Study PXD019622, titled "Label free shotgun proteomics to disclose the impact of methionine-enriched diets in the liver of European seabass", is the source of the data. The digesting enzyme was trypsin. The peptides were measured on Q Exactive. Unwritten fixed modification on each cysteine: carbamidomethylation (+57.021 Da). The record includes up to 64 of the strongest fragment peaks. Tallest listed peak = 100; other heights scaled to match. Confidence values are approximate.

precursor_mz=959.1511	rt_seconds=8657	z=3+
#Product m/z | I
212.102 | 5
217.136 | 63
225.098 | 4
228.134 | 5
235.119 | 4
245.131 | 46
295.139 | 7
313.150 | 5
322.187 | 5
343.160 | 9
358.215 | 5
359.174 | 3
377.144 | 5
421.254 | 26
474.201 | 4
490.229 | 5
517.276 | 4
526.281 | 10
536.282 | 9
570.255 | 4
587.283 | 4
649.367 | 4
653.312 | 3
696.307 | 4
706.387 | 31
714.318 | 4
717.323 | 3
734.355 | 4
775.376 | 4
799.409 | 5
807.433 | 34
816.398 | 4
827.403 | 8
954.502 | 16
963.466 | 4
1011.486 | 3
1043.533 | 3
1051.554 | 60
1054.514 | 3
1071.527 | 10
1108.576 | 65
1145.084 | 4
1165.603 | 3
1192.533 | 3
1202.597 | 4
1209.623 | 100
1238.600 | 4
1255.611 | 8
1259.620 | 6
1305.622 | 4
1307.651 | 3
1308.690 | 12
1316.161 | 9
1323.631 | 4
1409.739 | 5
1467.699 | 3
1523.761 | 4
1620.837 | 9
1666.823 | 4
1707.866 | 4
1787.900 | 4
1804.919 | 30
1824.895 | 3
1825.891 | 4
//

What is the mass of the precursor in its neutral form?
It is 2874.431 Da, since (m/z − 1.00728) × 3 gives that value.

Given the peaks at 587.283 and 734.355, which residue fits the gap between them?
Peak-to-peak difference 147.072; matches phenylalanine (F), residue mass 147.068.

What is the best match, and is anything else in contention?
LMLNDFLSHPSPNTVTGPFTGLDVFR
How sure: 0.99
Could also be: none

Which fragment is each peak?
322.187 y_2 +FR, 421.254 y_3 +V, 536.282 y_4 +D, 649.367 y_5 +L, 706.387 y_6 +G, 807.433 y_7 +T, 954.502 y_8 +F, 1051.554 y_9 +P, 526.281 y_9++, 1108.576 y_10 +G, 1209.623 y_11 +T, 1308.690 y_12 +V, 1409.739 y_13 +T, 1620.837 y_15 +PN, 1707.866 y_16 +S, 1804.919 y_17 +P, 1145.084 y_21++, 1202.597 y_22++ +D, 1259.620 y_23++ +N, 1316.161 y_24++ +L, 245.131 b_2 +LM, 358.215 b_3 +L, 587.283 b_5 +ND, 734.355 b_6 +F, 1071.527 b_9 +LSH, 1255.611 b_11 +PS, 1666.823 b_15, 1824.895 b_17 +TG, 517.276 y_9-H2O++, 1787.900 y_17-NH3, 1307.651 y_24-NH3++, 570.255 b_5-NH3, 717.323 b_6-NH3, 775.376 b_14-H2O++, 217.136 a_2, 1043.533 a_9, 212.102 int. PN, 225.098 int. SH, 228.134 int. LN, 235.119 int. HP, 295.139 int. PNT-H2O, 313.150 int. PNT, 343.160 int. LND, 359.174 int. MLN, 377.144 int. NDF, 474.201 int. MLND, 490.229 int. LNDF, 1825.891 b_17 isotope

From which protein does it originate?
Hydroxymethylglutaryl-CoA synthase (hmgcs1, A0A8P4K822), residues 278 to 303.